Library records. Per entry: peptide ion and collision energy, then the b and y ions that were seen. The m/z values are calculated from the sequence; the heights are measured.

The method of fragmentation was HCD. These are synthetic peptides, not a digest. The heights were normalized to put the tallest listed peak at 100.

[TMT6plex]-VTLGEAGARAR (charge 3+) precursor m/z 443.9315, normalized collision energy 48
175.119; 62 = y1
201.632; 2 = y3++
237.151; 3 = y4++
246.156; 27 = y2
265.662; 6 = y5++
301.180; 31 = y6++
329.239; 83 = b1
365.701; 2 = y7++
394.212; 6 = y8++
430.286; 100 = b2
450.754; 7 = y9++
473.294; 1 = y4
501.278; 6 = y10++
530.316; 6 = y5
542.819; 1 = b9++
543.370; 19 = b3
600.392; 35 = b4
729.434; 9 = b5
787.417; 9 = y8
900.501; 2 = y9
1001.549; 1 = y10

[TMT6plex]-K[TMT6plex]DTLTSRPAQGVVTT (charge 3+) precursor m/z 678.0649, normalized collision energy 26
221.113; 50 = y2
351.731; 50 = b2++
857.007; 50 = b12++
906.541; 100 = b13++

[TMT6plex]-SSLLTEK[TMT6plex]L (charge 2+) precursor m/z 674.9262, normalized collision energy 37
317.202; 67 = b1
404.234; 67 = b2
489.360; 83 = y2
517.318; 100 = b3
609.379; 67 = b7++
630.402; 100 = b4
719.450; 100 = y4
731.450; 50 = b5
832.534; 67 = y5
860.493; 50 = b6
945.618; 17 = y6
1032.650; 33 = y7

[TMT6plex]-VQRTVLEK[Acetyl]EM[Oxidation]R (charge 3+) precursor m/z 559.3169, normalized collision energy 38
175.119; 70 = y1
307.203; 43 = b3++
322.154; 11 = y2
329.239; 25 = b1
357.727; 15 = b4++
407.261; 11 = b5++
451.197; 5 = y3
457.297; 21 = b2
463.803; 18 = b6++
528.324; 81 = b7++
613.377; 64 = b8++
621.302; 8 = y4
677.898; 100 = b9++
751.416; 11 = b10++
863.429; 9 = y6
1055.641; 10 = b7

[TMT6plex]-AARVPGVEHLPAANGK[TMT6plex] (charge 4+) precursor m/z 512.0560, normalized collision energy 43
264.676; 4 = b3++
301.207; 3 = b1
314.211; 2 = b4++
376.276; 29 = y1
382.891; 10 = b9+++
391.248; 4 = b6++
393.737; 6 = y6++
433.297; 34 = y2
440.782; 11 = b7++
505.303; 100 = b8++
528.346; 2 = b3
547.340; 27 = y3
573.833; 80 = b9++
583.330; 2 = y9++
618.377; 28 = y4
630.375; 10 = b10++
689.414; 16 = y5
786.467; 8 = y6
880.557; 2 = b7
1009.599; 15 = b8

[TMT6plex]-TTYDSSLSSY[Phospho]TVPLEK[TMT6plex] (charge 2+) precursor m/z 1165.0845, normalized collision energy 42
331.218; 43 = b1
376.276; 80 = y1
432.266; 34 = b2
505.318; 36 = y2
595.329; 15 = b3
618.402; 6 = y3
710.356; 68 = b4
715.455; 100 = y4
797.388; 16 = b5
814.524; 5 = y5
884.420; 23 = b6
915.571; 3 = y6
997.504; 9 = b7
1084.536; 8 = b8
1158.601; 3 = y7
1171.568; 3 = b9

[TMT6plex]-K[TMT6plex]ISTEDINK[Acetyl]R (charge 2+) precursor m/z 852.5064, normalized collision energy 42
175.119; 59 = y1
345.224; 13 = y2
459.267; 12 = y3
509.321; 6 = b5++
566.834; 69 = b6++
572.352; 100 = y4
587.428; 50 = b1
680.398; 4 = b8++
687.378; 16 = y5
700.512; 10 = b2
787.544; 6 = b3
816.421; 6 = y6
917.469; 3 = y7
1004.501; 8 = y8
1017.634; 6 = b5
1117.585; 8 = y9
1132.661; 25 = b6

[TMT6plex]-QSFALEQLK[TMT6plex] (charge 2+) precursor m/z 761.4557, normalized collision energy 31
358.229; 86 = b1
376.276; 83 = y1
445.261; 35 = b2
489.360; 36 = y2
592.329; 44 = b3
617.418; 56 = y3
663.366; 59 = b4
746.461; 65 = y4
776.450; 54 = b5
859.545; 42 = y5
905.493; 58 = b6
930.582; 47 = y6
1033.552; 42 = b7
1077.651; 30 = y7
1146.636; 44 = b8
1164.683; 100 = y8

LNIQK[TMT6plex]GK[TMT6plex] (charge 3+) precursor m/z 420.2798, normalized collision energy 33
228.134; 46 = b2
341.218; 6 = b3
376.276; 18 = y1
395.781; 75 = y3++
433.297; 37 = y2
459.810; 100 = y4++
516.352; 73 = y5++
573.374; 35 = y6++

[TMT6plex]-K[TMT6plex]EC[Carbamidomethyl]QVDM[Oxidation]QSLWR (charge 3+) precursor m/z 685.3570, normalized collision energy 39
175.119; 44 = y1
294.218; 11 = b1++
358.739; 22 = b2++
361.198; 10 = y2
438.754; 18 = b3++
474.282; 7 = y3
502.784; 49 = b4++
552.318; 23 = b5++
561.314; 12 = y4
587.428; 3 = b1
609.831; 100 = b6++
683.349; 5 = b7++
689.373; 12 = y5
747.378; 6 = b8++
790.894; 5 = b9++
836.408; 4 = y6
847.436; 2 = b10++
940.476; 2 = b11++
951.435; 3 = y7
1004.560; 3 = b4
1103.628; 2 = b5
1218.655; 2 = b6

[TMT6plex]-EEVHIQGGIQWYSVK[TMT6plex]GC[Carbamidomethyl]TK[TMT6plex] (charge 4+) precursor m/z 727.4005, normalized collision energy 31
362.695; 100 = b4++
376.276; 29 = y1
419.237; 22 = b5++
477.323; 5 = y2
483.266; 48 = b6++
488.255; 21 = b2
511.777; 16 = b7++
526.320; 17 = y5++
540.288; 50 = b8++
575.855; 10 = y6++
587.324; 34 = b3
596.830; 38 = b9++
619.371; 36 = y7++
637.354; 3 = y3
660.859; 41 = b10++
690.712; 9 = y14+++
694.376; 17 = y4
700.902; 76 = y8++
724.383; 48 = b4
728.406; 10 = y15+++
738.409; 9 = b15+++
753.899; 14 = b11++
793.942; 71 = y9++
807.116; 22 = y17+++
835.430; 5 = b12++
837.467; 22 = b5
857.971; 81 = y10++
914.513; 12 = y11++
943.024; 22 = y12++
965.525; 7 = b6
971.535; 86 = y13++
1035.564; 71 = y14++
1092.106; 14 = y15++
1192.652; 5 = b9

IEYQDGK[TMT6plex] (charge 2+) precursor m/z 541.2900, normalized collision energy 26
243.134; 65 = b2
338.695; 15 = y4++
376.276; 7 = y1
406.197; 16 = b3
420.227; 86 = y5++
433.297; 44 = y2
484.748; 8 = y6++
534.256; 7 = b4
548.324; 100 = y3
649.283; 7 = b5
676.383; 40 = y4
839.446; 46 = y5
968.489; 5 = y6

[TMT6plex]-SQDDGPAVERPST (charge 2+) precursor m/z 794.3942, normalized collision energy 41
207.098; 3 = y2
304.150; 22 = y3
317.202; 21 = b1
445.261; 14 = b2
460.251; 21 = y4
560.288; 43 = b3
589.294; 6 = y5
642.823; 13 = b10++
675.315; 82 = b4
688.362; 5 = y6
732.336; 43 = b5
734.865; 4 = b12++
829.389; 8 = b6
856.452; 7 = y8
900.426; 40 = b7
913.474; 100 = y9
999.494; 15 = b8
1028.501; 17 = y10
1128.537; 8 = b9
1143.528; 5 = y11